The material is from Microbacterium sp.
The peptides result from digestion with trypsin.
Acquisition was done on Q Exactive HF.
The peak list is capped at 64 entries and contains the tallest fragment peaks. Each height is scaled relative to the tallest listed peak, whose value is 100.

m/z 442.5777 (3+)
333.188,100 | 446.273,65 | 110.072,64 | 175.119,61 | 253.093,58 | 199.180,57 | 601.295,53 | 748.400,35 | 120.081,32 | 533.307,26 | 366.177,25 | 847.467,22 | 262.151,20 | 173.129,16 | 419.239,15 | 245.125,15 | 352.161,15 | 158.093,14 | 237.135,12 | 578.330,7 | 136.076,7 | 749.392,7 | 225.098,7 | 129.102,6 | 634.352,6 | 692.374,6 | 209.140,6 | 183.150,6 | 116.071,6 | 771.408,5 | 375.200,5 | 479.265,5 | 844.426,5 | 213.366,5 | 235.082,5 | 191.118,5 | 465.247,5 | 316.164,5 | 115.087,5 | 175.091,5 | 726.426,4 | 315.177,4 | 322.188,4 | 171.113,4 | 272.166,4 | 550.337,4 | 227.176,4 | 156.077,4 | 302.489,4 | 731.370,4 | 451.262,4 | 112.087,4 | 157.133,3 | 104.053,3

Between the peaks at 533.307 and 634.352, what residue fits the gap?
The separation is 101.045, consistent with threonine (T) at residue mass 101.048.

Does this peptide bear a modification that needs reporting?
None.

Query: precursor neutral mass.
It is 1324.711 Da, since (m/z − 1.00728) × 3 gives that value.

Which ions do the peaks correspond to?
110.072 imm. H | 112.087 imm. R-17 | 158.093 y_1-17 | 175.119 y_1 | 199.180 a_2 | 209.140 internal-HV-28 | 225.098 internal-DH-28 | 227.176 b_2 | 237.135 internal-HV | 245.125 y_2-17 | 253.093 internal-DH | 262.151 y_2 | 315.177 y_3-18 | 316.164 y_3-17 | 333.188 y_3 | 352.161 internal-DHV | 366.177 internal-LDH | 446.273 y_4 | 465.247 internal-LDHV | 479.265 b_4 | 533.307 y_5 | 550.337 a_5 | 578.330 b_5 | 634.352 y_6 | 692.374 b_6 | 731.370 y_7-17 | 748.400 y_7 | 847.467 y_8

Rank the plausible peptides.
LLDHVNTSLASR
Est. probability: 99%

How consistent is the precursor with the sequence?
Error +1.0 ppm vs. calculated m/z 442.5772.

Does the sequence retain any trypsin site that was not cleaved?
The peptide contains none.

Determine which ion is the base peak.
m/z: 333.188 | Ion: y_3 | Description: the last 3 residues (ASR), charge 1+